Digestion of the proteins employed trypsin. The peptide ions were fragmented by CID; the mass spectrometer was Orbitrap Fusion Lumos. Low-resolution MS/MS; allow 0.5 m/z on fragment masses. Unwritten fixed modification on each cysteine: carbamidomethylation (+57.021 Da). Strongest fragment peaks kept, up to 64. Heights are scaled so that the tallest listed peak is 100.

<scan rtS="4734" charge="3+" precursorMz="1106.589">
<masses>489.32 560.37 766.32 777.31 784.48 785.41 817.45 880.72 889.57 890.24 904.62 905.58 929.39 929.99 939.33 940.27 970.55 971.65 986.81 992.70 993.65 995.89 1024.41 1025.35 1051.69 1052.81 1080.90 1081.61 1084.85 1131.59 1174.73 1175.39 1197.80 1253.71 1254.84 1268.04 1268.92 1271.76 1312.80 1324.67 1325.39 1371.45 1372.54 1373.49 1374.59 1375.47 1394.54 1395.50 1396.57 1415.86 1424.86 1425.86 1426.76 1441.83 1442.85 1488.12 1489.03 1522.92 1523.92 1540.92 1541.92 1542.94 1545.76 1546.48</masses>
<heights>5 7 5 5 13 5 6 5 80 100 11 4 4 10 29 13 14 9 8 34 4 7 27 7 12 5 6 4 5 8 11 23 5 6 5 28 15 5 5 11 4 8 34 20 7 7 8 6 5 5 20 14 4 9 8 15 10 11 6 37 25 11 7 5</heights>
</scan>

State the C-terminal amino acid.
Arginine, R.

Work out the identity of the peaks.
y4+	489.32
y5+	560.37
b7+	784.48
b7+ isotope	785.41
y8+	817.45
y16-H2O++	880.72
y16++	889.57
y9+	904.62
y9+ isotope	905.58
y17++	939.33
b8+	970.55
b8+ isotope	971.65
y27+++	992.70
y19++	1024.41
y10+	1051.69
y10+ isotope	1052.81
y20++	1080.90
y22++	1174.73
b11-H2O+	1253.71
b11-H2O+ isotope	1254.84
y23++	1268.04
b11+	1271.76
y24++	1324.67
y13+	1424.86
y13+ isotope	1425.86
b13+	1441.83
b13+ isotope	1442.85
y27++	1488.12
b14-H2O+	1522.92
b14-H2O+ isotope	1523.92
b14+	1540.92
b14+ isotope	1541.92

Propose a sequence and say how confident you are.
- DLDPETLWSTIGLVPQKPYLFSGTVASNLR (prob. 99%)